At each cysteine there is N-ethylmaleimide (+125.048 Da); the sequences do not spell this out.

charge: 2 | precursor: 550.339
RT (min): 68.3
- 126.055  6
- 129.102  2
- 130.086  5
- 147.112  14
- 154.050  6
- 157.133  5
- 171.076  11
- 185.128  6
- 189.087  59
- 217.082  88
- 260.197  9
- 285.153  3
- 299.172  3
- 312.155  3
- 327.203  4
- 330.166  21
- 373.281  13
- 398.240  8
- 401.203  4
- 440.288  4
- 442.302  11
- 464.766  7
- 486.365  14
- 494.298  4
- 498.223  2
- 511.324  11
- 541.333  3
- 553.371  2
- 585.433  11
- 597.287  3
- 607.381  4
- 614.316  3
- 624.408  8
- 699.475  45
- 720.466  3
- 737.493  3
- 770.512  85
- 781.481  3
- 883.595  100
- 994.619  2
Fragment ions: y1-H2O (129.102), y1-NH3 (130.086), y1 (147.112), internal LA-CO (157.133), internal LA (185.128), a2 (189.087), b2 (217.082), y2 (260.197), internal LAN (299.172), b3-H2O (312.155), internal NVI (327.203), b3 (330.166), y3 (373.281), internal LANV (398.240), b4 (401.203), internal NVIL (440.288), y8^2 (442.302), y4 (486.365), b5-NH3 (498.223), precursor-H2O^2 (541.333), y5 (585.433), b6-NH3 (597.287), b6 (614.316), y6 (699.475), y7 (770.512), y8 (883.595)
Candidate: SELANVILIK (0.99)
Calculated monoisotopic mass: 1098.6649 Da; Explained intensity: 88%; Bond coverage: 8 of 9; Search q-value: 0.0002; Observed mass: 1098.663 Da

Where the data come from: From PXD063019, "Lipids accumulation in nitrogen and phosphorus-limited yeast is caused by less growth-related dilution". The study covers Yarrowia lipolytica and Rhodotorula toruloides. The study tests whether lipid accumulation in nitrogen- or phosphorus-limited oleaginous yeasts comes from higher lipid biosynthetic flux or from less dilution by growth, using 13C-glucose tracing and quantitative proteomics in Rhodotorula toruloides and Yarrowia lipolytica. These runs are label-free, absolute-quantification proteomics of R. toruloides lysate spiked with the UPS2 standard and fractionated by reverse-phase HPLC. Sample conditions: strain: IFO0880; material: cells; method: label-free data-dependent acquisition, Orbitrap Fusion Lumos. Digestion protease: trypsin. Fragmented by HCD.